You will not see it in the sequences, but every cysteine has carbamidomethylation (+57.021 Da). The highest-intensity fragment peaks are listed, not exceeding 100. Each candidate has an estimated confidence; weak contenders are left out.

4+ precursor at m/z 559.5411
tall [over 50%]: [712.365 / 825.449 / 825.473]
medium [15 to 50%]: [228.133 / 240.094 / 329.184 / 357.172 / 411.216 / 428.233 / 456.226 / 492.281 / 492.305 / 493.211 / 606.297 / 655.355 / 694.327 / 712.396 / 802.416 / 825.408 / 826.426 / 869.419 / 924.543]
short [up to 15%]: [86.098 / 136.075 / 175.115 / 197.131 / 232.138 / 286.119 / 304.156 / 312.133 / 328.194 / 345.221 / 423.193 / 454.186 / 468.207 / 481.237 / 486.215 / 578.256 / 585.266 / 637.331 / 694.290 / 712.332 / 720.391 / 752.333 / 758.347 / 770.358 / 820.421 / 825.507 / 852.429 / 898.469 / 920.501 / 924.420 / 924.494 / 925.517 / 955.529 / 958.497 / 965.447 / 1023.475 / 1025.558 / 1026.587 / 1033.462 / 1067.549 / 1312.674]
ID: LGDAVEQGVINNTVLGYFIGR
Confidence: confident
Formula: C100H159N27O31
Monoisotopic mass: 2234.1695 Da
Intensity explained: 35%
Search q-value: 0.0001
Order taken from the database: L1-A4, V5-G8, I10-N12
Peak identities: 86.10 (Imm-L/I); 136.08 (Imm-Y); 175.12 (y1); 232.14 (y2); 328.19 (y3-17); 345.22 (y3); 357.17 (b4); 481.24 (internal LGYF); 492.28 (y4); 655.36 (y5); 712.37 (y6); 752.33 (b8-18); 770.36 (b8); 825.47 (y7); 869.42 (b9); 924.54 (y8); 1025.56 (y9)

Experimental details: Source species: Homo sapiens. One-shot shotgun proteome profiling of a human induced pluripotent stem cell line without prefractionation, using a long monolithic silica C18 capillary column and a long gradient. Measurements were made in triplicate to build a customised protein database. Tryptic digest of 4 µg cell lysate injected directly onto a 2 m, 100 µm i.d. monolithic silica C18 capillary column; 8 h gradient at 500 nL/min; TripleTOF 5600. Experimental condition: strain: 201B7 induced pluripotent stem cell line (passage 32); material: cell lysate tryptic digest. The protein sample was treated with trypsin for digestion. What were the spectra measured on? TripleTOF 5600.